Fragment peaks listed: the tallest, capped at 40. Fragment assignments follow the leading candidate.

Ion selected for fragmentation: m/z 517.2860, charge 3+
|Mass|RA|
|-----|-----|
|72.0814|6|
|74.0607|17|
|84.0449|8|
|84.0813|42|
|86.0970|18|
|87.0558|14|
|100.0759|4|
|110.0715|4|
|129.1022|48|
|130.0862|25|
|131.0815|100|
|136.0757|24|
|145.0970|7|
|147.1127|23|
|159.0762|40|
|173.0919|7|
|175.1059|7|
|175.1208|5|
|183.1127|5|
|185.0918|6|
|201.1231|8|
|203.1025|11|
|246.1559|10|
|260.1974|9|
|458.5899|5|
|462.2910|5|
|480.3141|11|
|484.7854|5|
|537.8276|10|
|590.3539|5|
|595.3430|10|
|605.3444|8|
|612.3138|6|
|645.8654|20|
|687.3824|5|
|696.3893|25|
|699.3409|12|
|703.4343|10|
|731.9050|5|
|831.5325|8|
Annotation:
147.1127	y1 +K
74.0607	y1++
260.1974	y2 +L
462.2910	y4 +TT
590.3539	y5 +Q
703.4343	y6 +L
831.5325	y7 +K
480.3141	y8++ +K
537.8276	y9++ +D
595.3430	y10++ +D
645.8654	y11++ +T
696.3893	y12++ +T
731.9050	y13++ +A
159.0762	b2 +SA
129.1022	y1-H2O
130.0862	y1-NH3
687.3824	y12-H2O++
131.0815	a2
145.0970	AT-CO internal
173.0919	AT internal
175.1059	TT-CO internal
185.0918	TT-H2O internal
203.1025	TT internal
84.0449	Q-NH3 immonium
84.0813	K-NH3 immonium
86.0970	L/I immonium
Peptide call: SATTDDKKLQTTLK - 99%
Molecular formula: C65H116N18O25 | Precursor mass error: +0.2 ppm | Share of listed intensity explained: 81% | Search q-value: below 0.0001 | Order not shown by the fragments: none

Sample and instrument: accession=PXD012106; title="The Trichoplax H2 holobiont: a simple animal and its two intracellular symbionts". Species: Trichoplax sp. H2. Recorded for this sample: material: whole animals. Enzyme used for proteolysis: trypsin. For these measurements the instrument was Q Exactive and fragmentation was done by HCD.